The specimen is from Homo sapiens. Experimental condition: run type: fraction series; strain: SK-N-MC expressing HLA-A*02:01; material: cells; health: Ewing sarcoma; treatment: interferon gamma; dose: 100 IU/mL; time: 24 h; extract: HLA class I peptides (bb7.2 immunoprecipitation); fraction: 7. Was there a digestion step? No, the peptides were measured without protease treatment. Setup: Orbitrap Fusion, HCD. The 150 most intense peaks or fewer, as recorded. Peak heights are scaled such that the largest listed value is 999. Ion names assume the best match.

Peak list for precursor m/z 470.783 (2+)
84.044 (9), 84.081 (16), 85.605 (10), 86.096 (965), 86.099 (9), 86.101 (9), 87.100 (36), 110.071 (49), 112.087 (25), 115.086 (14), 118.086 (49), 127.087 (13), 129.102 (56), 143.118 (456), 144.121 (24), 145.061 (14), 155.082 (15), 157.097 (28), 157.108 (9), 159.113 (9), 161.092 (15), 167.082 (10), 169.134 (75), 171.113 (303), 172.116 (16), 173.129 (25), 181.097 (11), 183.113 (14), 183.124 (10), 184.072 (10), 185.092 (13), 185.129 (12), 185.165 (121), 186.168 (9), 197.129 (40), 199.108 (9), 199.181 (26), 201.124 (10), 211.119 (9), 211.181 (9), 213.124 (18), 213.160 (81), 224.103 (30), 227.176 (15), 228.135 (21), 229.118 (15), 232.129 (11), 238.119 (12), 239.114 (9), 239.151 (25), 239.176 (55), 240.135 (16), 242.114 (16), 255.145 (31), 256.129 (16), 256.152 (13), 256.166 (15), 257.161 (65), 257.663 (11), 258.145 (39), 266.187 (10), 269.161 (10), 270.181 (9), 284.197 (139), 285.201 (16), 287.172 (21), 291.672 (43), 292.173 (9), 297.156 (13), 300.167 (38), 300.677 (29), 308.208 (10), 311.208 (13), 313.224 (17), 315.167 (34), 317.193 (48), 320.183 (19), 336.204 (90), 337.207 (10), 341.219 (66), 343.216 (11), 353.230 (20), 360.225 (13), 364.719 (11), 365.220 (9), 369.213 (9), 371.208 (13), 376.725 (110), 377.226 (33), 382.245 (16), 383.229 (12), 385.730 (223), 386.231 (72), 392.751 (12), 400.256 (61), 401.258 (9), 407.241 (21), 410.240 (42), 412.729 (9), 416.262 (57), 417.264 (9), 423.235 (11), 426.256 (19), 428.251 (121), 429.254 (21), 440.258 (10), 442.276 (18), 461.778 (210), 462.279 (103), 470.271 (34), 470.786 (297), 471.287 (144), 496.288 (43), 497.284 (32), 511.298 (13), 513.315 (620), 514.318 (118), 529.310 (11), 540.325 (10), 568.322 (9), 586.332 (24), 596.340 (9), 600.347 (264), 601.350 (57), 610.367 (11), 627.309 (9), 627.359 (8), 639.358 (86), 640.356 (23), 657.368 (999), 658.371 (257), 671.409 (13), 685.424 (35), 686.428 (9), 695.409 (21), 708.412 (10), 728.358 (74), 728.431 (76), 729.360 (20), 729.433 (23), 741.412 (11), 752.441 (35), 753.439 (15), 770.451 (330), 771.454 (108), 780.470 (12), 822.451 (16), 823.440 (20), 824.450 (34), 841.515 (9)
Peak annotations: y2 +AA (161.092), y3 +R (317.193), y4 +V (416.262), y5 +P (513.315), y5 2+ (257.161), y6 +S (600.347), y6 2+ (300.677), y7 +G (657.368), y8 +L (770.451), y8 2+ (385.730), y9 2+ +L (442.276), b2 +GL (171.113), b3 +L (284.197), b4 +G (341.219), b5 +S (428.251), b8 +PVR (780.470), b9 2+ +A (426.256), y3-NH3 (300.167), y5-NH3 (496.288), y6-H2O 2+ (291.672), y7-H2O (639.358), y7-H2O 2+ (320.183), y8-H2O (752.441), y8-H2O 2+ (376.725), b3-H2O (266.187), b5-H2O (410.240), a2 (143.118), a4 (313.224), a5 (400.256), p-H2O 2+ (461.778), p 2+ (470.786), internal GS (145.061), internal SP-CO (157.097), internal SP-H2O (167.082), internal PV-CO (169.134), internal SP (185.092), internal PV (197.129), internal LL-CO (199.181), internal GSP-H2O (224.103), internal LL (227.176), internal LGS-H2O (240.135), internal GSP (242.114), internal LGS (258.145), internal PVR (353.230), imm. L/I (86.096), imm. R-NH3 (112.087), imm. L/I iso1 (87.100), a2 iso1 (144.121), b2 iso1 (172.116), y5 2+ iso1 (257.663), b3 iso1 (285.201), y6-H2O 2+ iso1 (292.173), y8-H2O 2+ iso1 (377.226), y8 2+ iso1 (386.231), a5 iso1 (401.258), y4 iso1 (417.264), b5 iso1 (429.254), p-H2O 2+ iso1 (462.279), p 2+ iso1 (471.287), y5 iso1 (514.318), y6 iso1 (601.350), y7-H2O iso1 (640.356), y7 iso1 (658.371), y8-H2O iso1 (753.439), y8 iso1 (771.454)
Proposed peptides: {"GLLGSPVRAA": "secure"}
Modified residues: none
Monoisotopic mass: 939.5502 Da
Share of listed intensity explained: 81%
Bond coverage: 9 of 9
Taxon: Homo sapiens
Order not fixed by the main ion series: none
Further peaks fit a co-eluting peptide: VLGPTLKNV (2+, m/z 470.80): y1 (118.086), b2 (213.160), y2 (232.129), b3 (270.181), y3 (360.225), y6 (671.409), y7 (728.431), y8 (841.515)